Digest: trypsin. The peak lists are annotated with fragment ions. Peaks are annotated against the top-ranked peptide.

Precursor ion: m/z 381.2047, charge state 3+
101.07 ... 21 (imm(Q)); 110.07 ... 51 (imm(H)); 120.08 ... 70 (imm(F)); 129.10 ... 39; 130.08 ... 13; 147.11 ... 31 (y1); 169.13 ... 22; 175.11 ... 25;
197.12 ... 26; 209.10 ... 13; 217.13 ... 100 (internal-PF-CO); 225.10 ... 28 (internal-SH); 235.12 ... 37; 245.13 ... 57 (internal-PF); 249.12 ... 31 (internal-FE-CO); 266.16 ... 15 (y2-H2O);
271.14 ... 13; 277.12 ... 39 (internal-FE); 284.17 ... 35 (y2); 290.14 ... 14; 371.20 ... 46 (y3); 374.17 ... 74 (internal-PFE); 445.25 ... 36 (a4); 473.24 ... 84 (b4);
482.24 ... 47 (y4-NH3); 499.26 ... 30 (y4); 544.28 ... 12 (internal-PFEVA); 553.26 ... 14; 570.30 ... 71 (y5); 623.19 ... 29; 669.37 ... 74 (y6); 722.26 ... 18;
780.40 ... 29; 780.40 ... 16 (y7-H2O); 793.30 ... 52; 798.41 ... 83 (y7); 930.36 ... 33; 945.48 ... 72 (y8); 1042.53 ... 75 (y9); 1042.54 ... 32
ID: VPFEVAQSHK, probability 0.99
Modified residues: none; Molecular formula: C52H80N14O15; Monoisotopic mass: 1140.5928 Da; Error: -0.4 ppm; Share of listed intensity explained: 75%; Precursor neutral mass: 1140.592 Da